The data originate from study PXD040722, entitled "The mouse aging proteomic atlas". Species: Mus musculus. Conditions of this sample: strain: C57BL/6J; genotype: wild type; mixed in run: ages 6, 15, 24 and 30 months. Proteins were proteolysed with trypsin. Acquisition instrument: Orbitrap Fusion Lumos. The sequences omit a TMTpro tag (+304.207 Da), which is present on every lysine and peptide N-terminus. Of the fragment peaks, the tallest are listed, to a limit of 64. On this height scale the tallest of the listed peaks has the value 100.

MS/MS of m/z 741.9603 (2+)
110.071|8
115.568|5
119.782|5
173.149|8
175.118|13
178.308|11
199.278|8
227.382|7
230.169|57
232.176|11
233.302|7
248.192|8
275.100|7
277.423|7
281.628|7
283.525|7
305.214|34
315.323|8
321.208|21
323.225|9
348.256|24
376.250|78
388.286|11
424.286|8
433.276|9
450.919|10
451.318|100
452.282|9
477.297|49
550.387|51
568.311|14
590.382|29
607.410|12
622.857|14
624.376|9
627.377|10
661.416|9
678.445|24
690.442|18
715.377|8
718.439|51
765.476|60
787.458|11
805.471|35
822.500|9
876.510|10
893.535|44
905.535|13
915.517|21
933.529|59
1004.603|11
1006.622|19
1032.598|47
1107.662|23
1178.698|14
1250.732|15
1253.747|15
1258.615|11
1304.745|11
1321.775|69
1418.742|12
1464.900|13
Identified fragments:
451.318	y1
550.387	y2
678.445	y3
765.476	y4
893.535	y5
1006.622	y6
1107.662	y7
376.250	b1
477.297	b2
590.382	b3
718.439	b4
805.471	b5
933.529	b6
1032.598	b7
661.416	y3-NH3
876.510	y5-NH3
787.458	b5-H2O
915.517	b6-H2O
348.256	a1
690.442	a4
905.535	a6
1004.603	a7
305.214	cleaved tag
Possible sequences:
#1 ATLQSQVK (99%)
Modified residues: only the fixed ones
Elemental formula: C53[13C]14H117N13[15N]4O19
Mass error: -0.2 ppm
Matched intensity: 62%
Bond coverage: 7 of 7
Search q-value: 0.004
Taxon: Mus musculus
Precursor neutral mass: 1481.906 Da